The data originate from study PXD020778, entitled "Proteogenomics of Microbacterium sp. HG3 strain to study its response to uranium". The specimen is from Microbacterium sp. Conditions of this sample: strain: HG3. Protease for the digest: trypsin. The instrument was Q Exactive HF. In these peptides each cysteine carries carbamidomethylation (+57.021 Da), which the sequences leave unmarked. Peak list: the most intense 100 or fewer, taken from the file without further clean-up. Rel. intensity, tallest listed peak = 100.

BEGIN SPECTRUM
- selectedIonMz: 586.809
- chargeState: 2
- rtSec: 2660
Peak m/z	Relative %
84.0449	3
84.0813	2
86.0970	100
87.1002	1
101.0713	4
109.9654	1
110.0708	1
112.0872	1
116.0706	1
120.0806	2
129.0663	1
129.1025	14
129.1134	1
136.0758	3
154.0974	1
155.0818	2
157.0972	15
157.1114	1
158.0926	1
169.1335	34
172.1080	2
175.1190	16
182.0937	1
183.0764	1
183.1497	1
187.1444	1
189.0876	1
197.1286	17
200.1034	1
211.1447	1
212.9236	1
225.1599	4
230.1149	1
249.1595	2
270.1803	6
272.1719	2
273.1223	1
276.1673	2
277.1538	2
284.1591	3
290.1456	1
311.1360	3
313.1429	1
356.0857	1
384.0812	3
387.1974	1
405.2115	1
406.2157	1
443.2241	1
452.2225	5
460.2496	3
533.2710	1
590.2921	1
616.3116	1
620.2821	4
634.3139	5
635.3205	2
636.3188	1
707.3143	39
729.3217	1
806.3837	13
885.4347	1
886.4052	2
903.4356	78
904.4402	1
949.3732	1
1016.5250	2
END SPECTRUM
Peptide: GVIPVSCGIDR
Certainty: near certain
Mods: only the fixed ones
Elemental formula: C49H85N15O16S
Calculated mass: 1171.6019 Da
Bonds covered: 8 of 10
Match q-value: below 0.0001
Neutral mass: 1171.603 Da
Order not shown by the fragments: G1-V2, G8-I9
What each peak is:
* 175.12 = y1
* 290.15 = y2
* 460.25 = y4
* 620.28 = y5
* 707.31 = y6
* 806.38 = y7
* 903.44 = y8
* 452.22 = y8²⁺
* 1016.53 = y9
* 157.10 = b2
* 270.18 = b3
* 158.09 = y1-NH3
* 273.12 = y2-NH3
* 443.22 = y4-NH3
* 886.41 = y8-NH3
* 129.10 = a2
* 169.13 = int(PV-CO)
* 183.15 = int(IP-CO)
* 197.13 = int(PV)
* 211.14 = int(IP)
* 284.16 = int(PVS)
* 86.10 = immonium L/I
* 112.09 = immonium R-NH3
* 129.11 = immonium R
* 87.10 = immonium L/I 13C
* 904.44 = y8 13C